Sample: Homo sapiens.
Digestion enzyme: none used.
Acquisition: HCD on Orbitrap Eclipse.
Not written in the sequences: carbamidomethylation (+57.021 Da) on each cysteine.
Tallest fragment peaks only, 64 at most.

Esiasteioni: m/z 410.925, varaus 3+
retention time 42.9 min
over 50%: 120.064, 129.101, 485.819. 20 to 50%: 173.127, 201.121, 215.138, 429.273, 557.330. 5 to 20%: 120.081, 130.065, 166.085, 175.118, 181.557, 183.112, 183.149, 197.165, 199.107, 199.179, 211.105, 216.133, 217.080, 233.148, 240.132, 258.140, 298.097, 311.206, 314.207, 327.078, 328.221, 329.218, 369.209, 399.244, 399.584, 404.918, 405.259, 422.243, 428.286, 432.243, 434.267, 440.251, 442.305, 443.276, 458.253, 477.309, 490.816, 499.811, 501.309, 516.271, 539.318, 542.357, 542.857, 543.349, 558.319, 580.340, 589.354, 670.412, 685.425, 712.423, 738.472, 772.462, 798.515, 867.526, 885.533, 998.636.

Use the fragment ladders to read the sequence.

The neutral mass of the precursor (m/z 410.925, 3+) is 1229.753 Da.

Reading from the N-terminal end, the b series starts at a proton (1.007):
b2 216.133: +215.126 = a gap (could be K + S, in either order)
b3 329.218: +113.085 = L/I
b4 428.286: +99.068 = V
b5 557.330: +129.044 = E
b6 685.425: +128.095 = K
b7 772.462: +87.037 = S
b8 885.533: +113.071 = L/I
b9 998.636: +113.103 = L/I
End of the b ladder to MH+ - H2O: 214.11 = a gap (could be D + V, or L/I + T, in either order)

Partial sequence: {215.126}LVEKSLL{214.11}. Any L could be I.

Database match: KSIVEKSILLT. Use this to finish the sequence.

KS accounts for the 215.126 gap (calc. 215.127).
LT accounts for the 214.11 gap (calc. 214.132).
The whole peptide comes to 1229.759 Da, against 1229.753 measured.

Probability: 99%
Interpreted peaks: 120.064 y1, 233.148 y2, 216.133 b2, 329.218 b3, 428.286 b4, 557.330 b5, 685.425 b6, 772.462 b7, 885.533 b8, 443.276 b8 2+, 998.636 b9, 499.811 b9 2+, 215.138 y2-H2O, 328.221 y3-H2O, 199.107 b2-NH3, 311.206 b3-H2O, 539.318 b5-H2O, 867.526 b8-H2O, 434.267 b8-H2O 2+, 490.816 b9-H2O 2+, 404.918 parent-H2O 3+, 405.259 parent-NH3 3+, 314.207 internal SIL, 442.305 internal KSIL